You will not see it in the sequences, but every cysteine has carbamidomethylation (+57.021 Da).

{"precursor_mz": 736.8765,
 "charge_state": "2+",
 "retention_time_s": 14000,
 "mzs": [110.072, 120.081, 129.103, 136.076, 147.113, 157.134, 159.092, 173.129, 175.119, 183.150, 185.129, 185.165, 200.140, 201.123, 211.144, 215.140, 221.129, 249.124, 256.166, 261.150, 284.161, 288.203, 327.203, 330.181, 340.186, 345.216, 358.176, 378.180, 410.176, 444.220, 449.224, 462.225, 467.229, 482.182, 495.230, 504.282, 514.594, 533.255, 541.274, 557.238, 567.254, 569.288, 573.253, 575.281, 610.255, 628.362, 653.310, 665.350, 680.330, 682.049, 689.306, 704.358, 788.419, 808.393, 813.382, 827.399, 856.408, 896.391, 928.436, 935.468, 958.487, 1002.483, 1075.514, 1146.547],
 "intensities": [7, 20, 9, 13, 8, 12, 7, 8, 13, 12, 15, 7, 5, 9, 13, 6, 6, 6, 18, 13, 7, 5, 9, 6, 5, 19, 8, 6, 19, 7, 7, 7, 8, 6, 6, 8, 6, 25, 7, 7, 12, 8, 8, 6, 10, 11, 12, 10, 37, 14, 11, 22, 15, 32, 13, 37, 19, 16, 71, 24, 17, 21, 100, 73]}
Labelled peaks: 147.11 = y1, 462.23 = y4, 533.26 = y5, 680.33 = y6, 827.40 = y7, 928.44 = y8, 1075.51 = y9, 1146.55 = y10, 185.13 = b2, 256.17 = b3, 327.20 = b4, 129.10 = y1-H2O, 200.14 = y2-H2O, 201.12 = y2-NH3, 157.13 = a2, 221.13 = int FT-CO, 249.12 = int FT, 467.23 = int AFTF, 120.08 = immonium F
Leading candidate: ALAAAFTFFAEDAK - 0.99
PTMs: none | Molecular formula: C70H101N15O20 | Bonds covered: 10 of 13 | Source protein: Ribosomal L1p/L10e family protein (BN1205_099850, B6K9E1) | Protein's organism: Toxoplasma gondii | Measured neutral mass: 1471.738 Da

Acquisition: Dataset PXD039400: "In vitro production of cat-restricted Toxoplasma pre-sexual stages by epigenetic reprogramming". The study's record names Homo sapiens and Toxoplasma gondii RH. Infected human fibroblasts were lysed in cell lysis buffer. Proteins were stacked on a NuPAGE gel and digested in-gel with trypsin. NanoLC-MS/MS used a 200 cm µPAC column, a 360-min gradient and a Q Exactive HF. Experimental condition: strain: RH AP2XII-1 mAID / AP2XI-2 mAID; material: infected human foreskin fibroblast cells; genotype: AP2XII-1 and AP2XI-2 conditional double knockdown (auxin-inducible degron); treatment: indole-3-acetic acid (AP2 depletion); time: 48 h; medium: DMEM with 10% fetal bovine serum. Proteins were cut into peptides with trypsin. Mass spectrometer: Q Exactive HF.